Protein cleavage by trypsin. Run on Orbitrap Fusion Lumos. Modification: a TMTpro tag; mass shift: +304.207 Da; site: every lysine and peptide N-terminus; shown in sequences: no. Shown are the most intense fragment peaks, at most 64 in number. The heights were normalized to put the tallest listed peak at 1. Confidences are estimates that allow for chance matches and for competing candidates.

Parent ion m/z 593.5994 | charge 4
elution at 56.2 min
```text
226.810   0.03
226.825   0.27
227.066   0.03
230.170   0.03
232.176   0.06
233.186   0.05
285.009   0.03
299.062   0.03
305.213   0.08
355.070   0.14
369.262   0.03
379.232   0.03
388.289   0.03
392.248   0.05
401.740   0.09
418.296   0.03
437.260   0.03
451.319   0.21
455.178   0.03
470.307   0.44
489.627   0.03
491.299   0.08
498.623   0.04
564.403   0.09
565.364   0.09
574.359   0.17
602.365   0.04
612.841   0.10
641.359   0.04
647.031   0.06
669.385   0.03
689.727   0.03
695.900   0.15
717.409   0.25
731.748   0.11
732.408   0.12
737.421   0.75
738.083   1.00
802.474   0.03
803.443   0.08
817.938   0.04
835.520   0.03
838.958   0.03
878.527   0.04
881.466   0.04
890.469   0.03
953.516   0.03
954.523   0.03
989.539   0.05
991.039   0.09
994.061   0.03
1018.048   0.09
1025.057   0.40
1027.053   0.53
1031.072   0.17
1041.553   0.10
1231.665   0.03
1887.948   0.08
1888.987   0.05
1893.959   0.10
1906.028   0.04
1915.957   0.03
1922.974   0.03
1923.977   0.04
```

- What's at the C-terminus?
  Lysine (K).

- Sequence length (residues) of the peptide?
  12 residues long.

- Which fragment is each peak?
  451.319 → y(1) +K
565.364 → y(2) +N
878.527 → y(5) +EAL
574.359 → y(7)++ +LR
695.900 → y(9)++ +NE
817.938 → y(11)++ +ED
369.262 → b(1)++ +K
491.299 → b(3)++ +ED
612.841 → b(5)++ +NE
669.385 → b(6)++ +L
498.623 → b(7)+++ +R
803.443 → b(8)-NH3++
838.958 → b(9)-NH3++
305.213 → cleaved tag

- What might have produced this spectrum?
  KEDNELREALNK
Confidence: near certain, 99%
Runners-up: none close

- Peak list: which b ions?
  b1, b3, b5, b6 and b7.

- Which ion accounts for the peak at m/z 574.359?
  The annotation at m/z 574.359 is y(7)++, which stands for the last 7 residues (LREALNK), charge 2+.

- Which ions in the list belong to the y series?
  y1, y2, y5, y7, y9 and y11.

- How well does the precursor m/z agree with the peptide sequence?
  The calculated m/z is 593.5995, so the error is -0.2 ppm.